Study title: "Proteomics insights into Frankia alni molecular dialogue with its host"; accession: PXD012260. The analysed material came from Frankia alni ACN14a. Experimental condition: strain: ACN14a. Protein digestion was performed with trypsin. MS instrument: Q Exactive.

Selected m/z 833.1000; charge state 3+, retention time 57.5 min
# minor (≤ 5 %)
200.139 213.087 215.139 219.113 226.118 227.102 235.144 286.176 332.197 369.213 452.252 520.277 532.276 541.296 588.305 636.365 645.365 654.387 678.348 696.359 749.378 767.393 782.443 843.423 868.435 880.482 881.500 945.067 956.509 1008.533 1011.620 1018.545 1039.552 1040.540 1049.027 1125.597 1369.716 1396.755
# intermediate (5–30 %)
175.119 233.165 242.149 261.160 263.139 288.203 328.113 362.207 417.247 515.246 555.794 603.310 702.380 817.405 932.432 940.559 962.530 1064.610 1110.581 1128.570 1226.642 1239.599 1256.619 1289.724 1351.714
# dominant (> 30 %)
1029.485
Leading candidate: FLTPEPGTITAIQVPDDVADEIR (confidence 0.99)
Mods: none | Monoisotopic mass: 2496.2748 Da | Precursor error: +1.4 ppm | Protein: ATP-grasp domain-containing protein (FRAAL4687, Q0RGQ7) | Position in protein: 320-342 | Protein's organism: Frankia alni | Stretches of unproven order: F1-L2, P4-E5, P6-T8, T10-I12, Q13-V14
Assignments:
- 175.119: y1
- 213.087: internal PD
- 215.139: internal LT
- 227.102: internal PE
- 233.165: a2
- 242.149: internal IQ
- 261.160: b2
- 286.176: internal ITA
- 288.203: y2
- 328.113: internal PDD
- 362.207: b3
- 369.213: internal PGTI
- 417.247: y3
- 515.246: y9^2
- 532.276: y4
- 541.296: internal PGTITA
- 588.305: b5
- 603.310: y5
- 702.380: y6
- 817.405: y7
- 843.423: b8
- 932.432: y8
- 956.509: b9
- 1029.485: y9
- 1039.552: b10-H2O
- 1110.581: b11-H2O
- 1256.619: y11
- 1351.714: b13-H2O